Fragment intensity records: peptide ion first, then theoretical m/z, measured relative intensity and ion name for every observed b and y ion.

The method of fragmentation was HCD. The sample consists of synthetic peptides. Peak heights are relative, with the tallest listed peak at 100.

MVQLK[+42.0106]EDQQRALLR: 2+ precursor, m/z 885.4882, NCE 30
Peak: 175.119 / 100 <y(1)> | Peak: 231.116 / 27 <b(2)>
Peak: 288.203 / 8 <y(2)> | Peak: 359.175 / 77 <b(3)>
Peak: 401.287 / 10 <y(3)> | Peak: 442.775 / 94 <y(7) 2+>
Peak: 472.259 / 10 <b(4)> | Peak: 472.324 / 33 <y(4)>
Peak: 500.288 / 33 <y(8) 2+> | Peak: 642.364 / 10 <b(5)>
Peak: 685.348 / 7 <b(11) 2+> | Peak: 770.434 / 7 <y(12) 2+>
Peak: 884.542 / 83 <y(7)> | Peak: 999.569 / 9 <y(8)>
Peak: 1595.857 / 14 <b(13)>

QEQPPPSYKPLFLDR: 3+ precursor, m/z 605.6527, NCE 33
Peak: 175.119 / 21 <y(1)> | Peak: 258.108 / 16 <b(2)>
Peak: 290.146 / 2 <y(2)> | Peak: 380.721 / 11 <y(6) 2+>
Peak: 386.167 / 6 <b(3)> | Peak: 403.230 / 2 <y(3)>
Peak: 444.769 / 3 <y(7) 2+> | Peak: 550.298 / 11 <y(4)>
Peak: 569.816 / 4 <y(9) 2+> | Peak: 580.273 / 2 <b(5)>
Peak: 618.343 / 37 <y(10) 2+> | Peak: 663.382 / 8 <y(5)>
Peak: 666.869 / 100 <y(11) 2+> | Peak: 715.396 / 50 <y(12) 2+>
Peak: 760.435 / 77 <y(6)> | Peak: 763.406 / 2 <b(13) 2+>
Peak: 764.357 / 2 <b(7)> | Peak: 888.530 / 6 <y(7)>
Peak: 1051.594 / 5 <y(8)> | Peak: 1138.625 / 6 <y(9)>
Peak: 1235.678 / 20 <y(10)> | Peak: 1332.731 / 7 <y(11)>

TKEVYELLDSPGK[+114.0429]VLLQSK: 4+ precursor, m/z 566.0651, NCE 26
Peak: 147.113 / 4 <y(1)> | Peak: 230.150 / 6 <b(2)>
Peak: 234.145 / 13 <y(2)> | Peak: 238.147 / 1 <y(4) 2+>
Peak: 294.689 / 5 <y(5) 2+> | Peak: 311.166 / 4 <b(5) 2+>
Peak: 359.193 / 4 <b(3)> | Peak: 362.203 / 16 <y(3)>
Peak: 375.687 / 18 <b(6) 2+> | Peak: 429.242 / 2 <y(11) 3+>
Peak: 432.229 / 14 <b(7) 2+> | Peak: 458.261 / 20 <b(4)>
Peak: 465.293 / 2 <y(7) 2+> | Peak: 466.937 / 7 <y(12) 3+>
Peak: 475.287 / 51 <y(4)> | Peak: 488.771 / 4 <b(8) 2+>
Peak: 493.803 / 3 <y(8) 2+> | Peak: 504.631 / 6 <y(13) 3+>
Peak: 525.607 / 2 <b(13) 3+> | Peak: 542.330 / 93 <y(9) 2+>
Peak: 546.285 / 4 <b(9) 2+> | Peak: 547.645 / 2 <y(14) 3+>
Peak: 585.846 / 44 <y(10) 2+> | Peak: 588.372 / 39 <y(5)>
Peak: 589.801 / 3 <b(10) 2+> | Peak: 596.324 / 2 <b(15) 3+>
Peak: 621.324 / 21 <b(5)> | Peak: 638.327 / 1 <b(11) 2+>
Peak: 643.359 / 97 <y(11) 2+> | Peak: 687.440 / 24 <y(6)>
Peak: 699.901 / 100 <y(12) 2+> | Peak: 750.367 / 67 <b(6)>
Peak: 756.443 / 48 <y(13) 2+> | Peak: 787.907 / 14 <b(13) 2+>
Peak: 820.965 / 9 <y(14) 2+> | Peak: 837.441 / 15 <b(14) 2+>
Peak: 863.451 / 57 <b(7)> | Peak: 976.535 / 4 <b(8)>
Peak: 986.599 / 5 <y(8)> | Peak: 1083.652 / 10 <y(9)>
Peak: 1091.562 / 4 <b(9)> | Peak: 1170.684 / 2 <y(10)>
Peak: 1178.594 / 4 <b(10)> | Peak: 1285.711 / 2 <y(11)>

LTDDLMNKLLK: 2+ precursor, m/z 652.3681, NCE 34
Peak: 147.113 / 61 <y(1)> | Peak: 215.139 / 46 <b(2)>
Peak: 260.197 / 28 <y(2)> | Peak: 330.166 / 5 <b(3)>
Peak: 373.281 / 18 <y(3)> | Peak: 430.275 / 6 <y(7) 2+>
Peak: 445.193 / 40 <b(4)> | Peak: 466.231 / 2 <b(8) 2+>
Peak: 487.789 / 18 <y(8) 2+> | Peak: 501.376 / 17 <y(4)>
Peak: 545.302 / 30 <y(9) 2+> | Peak: 558.277 / 6 <b(5)>
Peak: 595.826 / 60 <y(10) 2+> | Peak: 615.419 / 35 <y(5)>
Peak: 689.317 / 8 <b(6)> | Peak: 746.459 / 75 <y(6)>
Peak: 803.360 / 4 <b(7)> | Peak: 859.543 / 40 <y(7)>
Peak: 931.455 / 21 <b(8)> | Peak: 974.570 / 42 <y(8)>
Peak: 1044.539 / 36 <b(9)> | Peak: 1089.597 / 100 <y(9)>
Peak: 1157.623 / 11 <b(10)> | Peak: 1190.645 / 43 <y(10)>

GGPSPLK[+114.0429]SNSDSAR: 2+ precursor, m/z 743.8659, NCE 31
Peak: 175.119 / 4 <y(1)> | Peak: 212.103 / 5 <b(3)>
Peak: 299.135 / 14 <b(4)> | Peak: 333.188 / 12 <y(3)>
Peak: 396.188 / 2 <b(5)> | Peak: 509.272 / 5 <b(6)>
Peak: 535.247 / 5 <y(5)> | Peak: 546.276 / 4 <y(9) 2+>
Peak: 594.802 / 100 <y(10) 2+> | Peak: 638.318 / 4 <y(11) 2+>
Peak: 649.290 / 8 <y(6)> | Peak: 686.844 / 59 <y(12) 2+>
Peak: 715.355 / 11 <y(13) 2+> | Peak: 736.322 / 46 <y(7)>
Peak: 751.410 / 12 <b(7)> | Peak: 978.460 / 26 <y(8)>
Peak: 1091.544 / 9 <y(9)> | Peak: 1188.597 / 63 <y(10)>
Peak: 1275.629 / 8 <y(11)>

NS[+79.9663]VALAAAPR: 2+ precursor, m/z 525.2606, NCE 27
Peak: 175.119 / 2 <y(1)> | Peak: 272.172 / 10 <y(2)>
Peak: 282.049 / 9 <b(2)> | Peak: 299.687 / 1 <y(6) 2+>
Peak: 335.206 / 1 <y(7) 2+> | Peak: 343.209 / 16 <y(3)>
Peak: 381.117 / 5 <b(3)> | Peak: 414.246 / 34 <y(4)>
Peak: 452.154 / 13 <b(4)> | Peak: 485.283 / 64 <y(5)>
Peak: 565.238 / 1 <b(5)> | Peak: 598.367 / 56 <y(6)>
Peak: 669.404 / 100 <y(7)> | Peak: 768.473 / 12 <y(8)>

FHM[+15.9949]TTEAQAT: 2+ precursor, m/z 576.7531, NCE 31
Peak: 120.066 / 84 <y(1)> | Peak: 191.103 / 63 <y(2)>
Peak: 285.135 / 68 <b(2)> | Peak: 382.158 / 32 <b(6) 2+>
Peak: 417.676 / 40 <b(7) 2+> | Peak: 432.170 / 36 <b(3)>
Peak: 533.218 / 23 <b(4)> | Peak: 763.308 / 92 <b(6)>
Peak: 834.345 / 100 <b(7)> | Peak: 962.404 / 57 <b(8)>